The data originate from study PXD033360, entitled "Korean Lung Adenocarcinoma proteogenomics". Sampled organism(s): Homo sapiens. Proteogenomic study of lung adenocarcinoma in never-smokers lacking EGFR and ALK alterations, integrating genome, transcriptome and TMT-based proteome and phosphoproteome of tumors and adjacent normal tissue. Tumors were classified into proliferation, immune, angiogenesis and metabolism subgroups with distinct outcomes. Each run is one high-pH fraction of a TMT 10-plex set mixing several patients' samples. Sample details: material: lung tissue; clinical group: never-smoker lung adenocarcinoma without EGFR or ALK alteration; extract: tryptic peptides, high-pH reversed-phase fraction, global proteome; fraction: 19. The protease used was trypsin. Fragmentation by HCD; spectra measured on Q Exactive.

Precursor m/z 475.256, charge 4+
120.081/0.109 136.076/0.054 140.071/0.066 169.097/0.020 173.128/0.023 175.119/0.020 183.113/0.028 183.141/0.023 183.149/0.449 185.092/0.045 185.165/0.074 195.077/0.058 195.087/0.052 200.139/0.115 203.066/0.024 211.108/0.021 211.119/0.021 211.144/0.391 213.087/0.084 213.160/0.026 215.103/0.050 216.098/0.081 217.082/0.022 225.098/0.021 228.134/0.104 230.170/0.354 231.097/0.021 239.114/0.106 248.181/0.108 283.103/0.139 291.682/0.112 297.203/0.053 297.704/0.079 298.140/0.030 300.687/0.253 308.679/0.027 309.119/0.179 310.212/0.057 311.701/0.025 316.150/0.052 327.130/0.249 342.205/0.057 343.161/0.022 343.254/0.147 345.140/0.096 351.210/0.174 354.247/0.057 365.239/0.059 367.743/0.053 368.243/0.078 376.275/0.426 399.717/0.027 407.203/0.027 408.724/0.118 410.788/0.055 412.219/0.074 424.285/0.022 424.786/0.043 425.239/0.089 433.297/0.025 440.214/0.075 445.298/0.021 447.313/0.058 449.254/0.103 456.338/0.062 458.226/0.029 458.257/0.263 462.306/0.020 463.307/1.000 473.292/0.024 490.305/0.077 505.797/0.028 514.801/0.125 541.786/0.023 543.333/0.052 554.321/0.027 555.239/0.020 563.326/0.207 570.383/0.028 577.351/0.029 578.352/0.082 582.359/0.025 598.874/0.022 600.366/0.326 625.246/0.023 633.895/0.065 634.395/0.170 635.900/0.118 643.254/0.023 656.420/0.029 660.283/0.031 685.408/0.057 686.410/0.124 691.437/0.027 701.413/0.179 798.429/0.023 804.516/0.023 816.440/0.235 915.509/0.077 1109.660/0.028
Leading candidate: ETNLDSLPLVDTHSK[TMT6plex]
Estimated confidence: near certain
Mods: a TMT 6/10/11-plex tag on K15; Chemical formula: C79[13C]4H137N20[15N]O29; Explained intensity: 69%; Cleavages seen: 12 of 14; Protein: Vimentin (VIM, P08670)
Fragment assignments: 183.15 is internal-LP-CO | 185.17 is internal-LV-CO | 200.14 is internal-NL-CO | 203.07 is internal-DS | 211.12 is internal-TH-CO | 211.14 is internal-LP | 213.09 is b2-H2O | 213.16 is internal-LV | 215.10 is internal-VD | 216.10 is internal-TN | 217.08 is internal-DT | 225.10 is internal-HS | 228.13 is internal-NL | 230.17 is intact tag | 231.10 is b2 | 239.11 is internal-TH | 291.68 is y3-H2O^2 | 298.14 is internal-LDS-H2O | 300.69 is y3^2 | 310.21 is internal-PLV | 316.15 is internal-LDS | 327.13 is b3-H2O | 342.21 is y4-H2O^2 | 343.16 is internal-NLD | 345.14 is b3 | 351.21 is y4^2 | 376.28 is y1 | 399.72 is y5-H2O^2 | 408.72 is y5^2 | 425.24 is internal-PLVD | 440.21 is b4-H2O | 445.30 is y2-H2O | 449.25 is y6-H2O^2 | 458.23 is b4 | 458.26 is y6^2 | 463.31 is y2 | 505.80 is y7-H2O^2 | 514.80 is y7^2 | 554.32 is y8-H2O^2 | 555.24 is b5-H2O | 563.33 is y8^2 | 582.36 is y3-H2O | 600.37 is y3 | 643.25 is b6-NH3 | 660.28 is b6 | 701.41 is y4 | 798.43 is y5-H2O | 816.44 is y5 | 915.51 is y6